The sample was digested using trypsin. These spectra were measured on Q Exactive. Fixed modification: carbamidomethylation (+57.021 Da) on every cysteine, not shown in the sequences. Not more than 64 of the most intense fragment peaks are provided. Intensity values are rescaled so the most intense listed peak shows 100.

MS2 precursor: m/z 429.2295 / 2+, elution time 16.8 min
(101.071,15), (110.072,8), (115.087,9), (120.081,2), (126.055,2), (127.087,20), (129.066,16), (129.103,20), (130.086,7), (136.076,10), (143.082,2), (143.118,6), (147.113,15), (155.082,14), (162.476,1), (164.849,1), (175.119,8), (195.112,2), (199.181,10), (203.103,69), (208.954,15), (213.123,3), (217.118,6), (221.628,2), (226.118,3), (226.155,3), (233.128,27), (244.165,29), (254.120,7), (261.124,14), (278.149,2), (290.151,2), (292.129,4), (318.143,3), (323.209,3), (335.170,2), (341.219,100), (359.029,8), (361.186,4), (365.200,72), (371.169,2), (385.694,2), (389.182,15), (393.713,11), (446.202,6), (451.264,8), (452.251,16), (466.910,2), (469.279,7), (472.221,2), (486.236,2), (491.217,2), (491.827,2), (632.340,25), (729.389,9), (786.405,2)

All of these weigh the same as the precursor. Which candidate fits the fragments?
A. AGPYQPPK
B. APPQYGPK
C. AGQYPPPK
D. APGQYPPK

Chosen: A (AGPYQPPK). Per candidate, the matched b and y ions number 11 for A, 4 for B, 8 for C and 7 for D.

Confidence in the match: 99%
Peak annotations:
ion	m/z
a2	101.071
int(GP-CO)	127.087
b2	129.066
y1-H2O	129.103
y1-NH3	130.086
imm. Y	136.076
y1	147.113
int(GP)	155.082
int(PP)	195.112
b3	226.118
y2-H2O	226.155
int(PY-CO)	233.128
y2	244.165
int(PY)	261.124
int(YQ)	292.129
int(GPY)	318.143
y3-H2O	323.209
y3	341.219
a4	361.186
y6^2	365.200
b4-H2O	371.169
b4	389.182
y7^2	393.713
int(GPYQ)	446.202
y4-H2O	451.264
y4-NH3	452.251
y4	469.279
int(PYQP)	486.236
y5	632.340
y6	729.389